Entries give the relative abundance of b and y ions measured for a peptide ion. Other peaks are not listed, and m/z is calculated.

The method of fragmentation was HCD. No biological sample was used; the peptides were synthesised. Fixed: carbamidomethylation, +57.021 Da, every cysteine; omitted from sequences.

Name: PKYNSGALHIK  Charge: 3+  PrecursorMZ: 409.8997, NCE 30
147.113:79 "y_1"
199.132:20 "y_3++"
226.155:54 "b_2"
252.134:5 "b_4++"
255.674:26 "y_4++"
260.197:63 "y_2"
291.192:18 "y_5++"
295.650:7 "b_5++"
319.703:19 "y_6++"
324.161:8 "b_6++"
359.680:2 "b_7++"
363.219:16 "y_7++"
389.218:25 "b_3"
397.256:100 "y_3"
420.240:5 "y_8++"
484.751:30 "b_9++"
501.772:11 "y_9++"
503.261:11 "b_4"
510.340:97 "y_4"
541.293:2 "b_10++"
565.819:43 "y_10++"
581.377:73 "y_5"
590.293:5 "b_5"
638.398:95 "y_6"
647.315:10 "b_6"
718.352:29 "b_7"
725.430:53 "y_7"
831.436:36 "b_8"
839.473:29 "y_8"
968.495:5 "b_9"
1002.537:11 "y_9"

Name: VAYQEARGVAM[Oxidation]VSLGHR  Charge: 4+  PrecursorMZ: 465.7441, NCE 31
156.593:1 "y_2++"
171.113:39 "b_2"
175.119:24 "y_1"
185.103:1 "y_3++"
241.645:3 "y_4++"
285.161:12 "y_5++"
312.178:9 "y_2"
334.176:2 "b_3"
334.696:7 "y_6++"
369.199:69 "y_3"
408.213:7 "y_7++"
438.222:12 "b_8++"
443.732:5 "y_8++"
466.914:2 "y_13+++"
482.283:80 "y_4"
487.756:10 "b_9++"
509.600:8 "y_14+++"
523.275:17 "b_10++"
563.955:11 "y_15+++"
569.315:100 "y_5"
587.634:2 "y_16+++"
596.793:7 "b_11++"
599.827:5 "y_11++"
635.346:25 "y_12++"
668.384:68 "y_6"
699.867:82 "y_13++"
746.385:5 "b_14++"
763.896:67 "y_14++"
815.419:6 "y_7"
845.428:2 "y_15++"
875.437:22 "b_8"
886.456:5 "y_8"
974.505:2 "b_9"
1045.542:5 "b_10"

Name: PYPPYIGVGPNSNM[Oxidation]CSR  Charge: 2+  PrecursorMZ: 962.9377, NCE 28
261.123:4 "b_2"
358.176:2 "b_3"
731.376:2 "b_6"
784.353:2 "y_14++"
832.880:100 "y_15++"
887.466:1 "b_8"
914.411:1 "y_16++"
981.388:2 "y_8"
1038.409:4 "y_9"
1194.499:4 "y_11"
1307.583:1 "y_12"
1567.699:2 "y_14"

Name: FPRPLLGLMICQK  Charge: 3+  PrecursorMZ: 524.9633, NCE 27
147.113:7 "y_1"
201.118:2 "b_3++"
245.128:3 "b_2"
274.647:8 "y_4++"
275.171:7 "y_2"
306.187:7 "b_5++"
340.167:18 "y_5++"
362.729:7 "b_6++"
391.240:30 "b_7++"
396.709:4 "y_6++"
435.202:39 "y_3"
447.782:23 "b_8++"
513.302:10 "b_9++"
548.286:84 "y_4"
611.366:50 "b_5"
649.859:2 "b_11++"
664.881:5 "y_11++"
679.327:100 "y_5"
713.407:30 "y_12++"
724.450:26 "b_6"
781.472:90 "b_7"
792.411:14 "y_6"
849.432:49 "y_7"
894.556:54 "b_8"
1025.596:10 "b_9"